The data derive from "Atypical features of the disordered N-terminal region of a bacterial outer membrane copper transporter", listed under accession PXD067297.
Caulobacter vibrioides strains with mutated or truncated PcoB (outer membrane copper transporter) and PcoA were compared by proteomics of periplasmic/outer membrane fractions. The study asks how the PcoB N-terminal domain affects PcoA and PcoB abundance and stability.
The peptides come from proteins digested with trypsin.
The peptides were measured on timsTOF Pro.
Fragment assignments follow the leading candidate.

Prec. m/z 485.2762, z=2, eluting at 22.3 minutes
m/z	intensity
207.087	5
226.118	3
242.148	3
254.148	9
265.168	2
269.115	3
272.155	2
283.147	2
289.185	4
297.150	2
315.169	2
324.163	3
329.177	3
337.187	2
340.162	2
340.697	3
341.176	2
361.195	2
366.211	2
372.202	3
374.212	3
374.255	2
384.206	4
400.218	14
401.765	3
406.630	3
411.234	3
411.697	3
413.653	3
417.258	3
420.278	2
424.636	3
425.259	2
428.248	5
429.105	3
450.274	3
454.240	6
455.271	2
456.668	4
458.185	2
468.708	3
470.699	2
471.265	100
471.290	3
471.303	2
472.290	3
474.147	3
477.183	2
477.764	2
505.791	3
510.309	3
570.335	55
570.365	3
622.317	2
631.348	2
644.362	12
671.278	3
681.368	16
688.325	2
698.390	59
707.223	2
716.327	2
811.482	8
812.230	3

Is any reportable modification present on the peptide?
No modification to report.

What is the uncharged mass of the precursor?
Subtract 1.00728 from the m/z and multiply the result by 2: 968.538 Da.

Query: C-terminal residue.
Arginine, R.

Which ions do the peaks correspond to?
226.118 = int(PAG); 242.148 = int(IQ); 254.148 = b3-H2O; 374.212 = y4; 400.218 = b4; 428.248 = int(SIQV); 454.240 = y5-NH3; 471.265 = y5; 570.335 = y6; 681.368 = y7-NH3; 698.390 = y7; 811.482 = y8

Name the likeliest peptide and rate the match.
ASIQVPAGAR
Confidence: secure, 99%

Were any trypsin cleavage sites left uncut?
Zero.

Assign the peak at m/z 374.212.
The m/z 374.212 peak is y4, meaning the last 4 residues (AGAR), charge 1+.